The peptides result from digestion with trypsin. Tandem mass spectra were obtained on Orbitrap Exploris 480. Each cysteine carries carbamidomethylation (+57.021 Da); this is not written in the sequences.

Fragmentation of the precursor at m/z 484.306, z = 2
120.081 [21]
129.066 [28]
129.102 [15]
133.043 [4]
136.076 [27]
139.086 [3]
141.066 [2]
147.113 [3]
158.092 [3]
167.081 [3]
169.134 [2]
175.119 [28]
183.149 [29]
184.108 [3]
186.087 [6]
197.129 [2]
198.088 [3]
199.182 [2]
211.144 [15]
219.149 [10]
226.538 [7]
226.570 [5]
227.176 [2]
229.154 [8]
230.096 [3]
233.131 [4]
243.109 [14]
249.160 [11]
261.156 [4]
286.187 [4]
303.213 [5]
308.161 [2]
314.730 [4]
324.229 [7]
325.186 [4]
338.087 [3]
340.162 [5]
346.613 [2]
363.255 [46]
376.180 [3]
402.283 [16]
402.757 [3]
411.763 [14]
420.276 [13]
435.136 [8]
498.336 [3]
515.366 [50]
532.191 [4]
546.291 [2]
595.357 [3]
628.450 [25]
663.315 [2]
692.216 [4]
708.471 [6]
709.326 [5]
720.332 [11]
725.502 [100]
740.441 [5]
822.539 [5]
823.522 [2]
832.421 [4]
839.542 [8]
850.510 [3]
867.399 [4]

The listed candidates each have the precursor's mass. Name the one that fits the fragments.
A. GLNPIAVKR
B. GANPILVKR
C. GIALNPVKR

Answer: B
Count the b and y ions that match: 3 for A, 13 for B and 3 for C.

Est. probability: 99%
Fragment annotation: b2 = 129.07 | y1-NH3 = 158.09 | y1 = 175.12 | int. PI-CO = 183.15 | int. AN = 186.09 | int. IL-CO = 199.18 | int. PI = 211.14 | int. IL = 227.18 | b3 = 243.11 | y2-NH3 = 286.19 | y2 = 303.21 | y5(2+) = 314.73 | int. PIL = 324.23 | int. NPI = 325.19 | b4 = 340.16 | y6(2+) = 363.26 | y3 = 402.28 | y7-NH3(2+) = 411.76 | y7(2+) = 420.28 | y4-NH3 = 498.34 | y4 = 515.37 | y5 = 628.45 | y6-NH3 = 708.47 | y6 = 725.50 | y7 = 839.54